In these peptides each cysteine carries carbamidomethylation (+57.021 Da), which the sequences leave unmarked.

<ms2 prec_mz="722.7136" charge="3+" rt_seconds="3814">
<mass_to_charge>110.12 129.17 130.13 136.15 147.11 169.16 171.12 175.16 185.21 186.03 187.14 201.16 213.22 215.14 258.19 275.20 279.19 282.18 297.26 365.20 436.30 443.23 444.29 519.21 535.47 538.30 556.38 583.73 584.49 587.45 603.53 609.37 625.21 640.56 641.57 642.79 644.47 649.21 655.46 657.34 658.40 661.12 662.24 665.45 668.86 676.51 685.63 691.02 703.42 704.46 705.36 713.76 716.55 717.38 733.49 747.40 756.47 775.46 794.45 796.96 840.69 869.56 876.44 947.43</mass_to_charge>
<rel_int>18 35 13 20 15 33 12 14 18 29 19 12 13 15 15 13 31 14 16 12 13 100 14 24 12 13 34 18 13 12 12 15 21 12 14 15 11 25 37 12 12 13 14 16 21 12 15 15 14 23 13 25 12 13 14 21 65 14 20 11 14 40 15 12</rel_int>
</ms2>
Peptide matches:
- GQTQHLEKDEMLTVLPAQK (prob. 99%)
Elemental formula: C93H156N26O31S; Monoisotopic mass: 2165.1151 Da; Share of listed intensity explained: 45%; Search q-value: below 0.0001; Protein: DNA-directed RNA polymerase (SPN3US_0034, G5DEC7); Protein positions: 147-165; Stretches of unproven order: G1-Q2, T3-Q4, H5-L6, K8-D9, P16-A17
Peak assignments:
- 110.12: H immonium
- 129.17: y1-H2O
- 147.11: y1
- 169.16: b2-NH3
- 186.03: b2
- 258.19: y2-NH3
- 275.20: y2
- 443.23: y4
- 444.29: y4 M+1
- 519.21: b9^2
- 556.38: y5
- 583.73: b10^2
- 655.46: y6
- 665.45: b6
- 747.40: b13-H2O^2
- 756.47: y7
- 794.45: b7
- 869.56: y8
- 876.44: y15^2

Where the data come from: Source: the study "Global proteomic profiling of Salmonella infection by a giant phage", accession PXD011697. Species sampled: Salmonella phage SPN3US. The sample: material: cells; medium: M9CA medium with glucose. Proteins were proteolysed with trypsin. The mass spectrometer was Orbitrap Fusion Lumos. The fragment scans are low resolution (about ±0.5 m/z).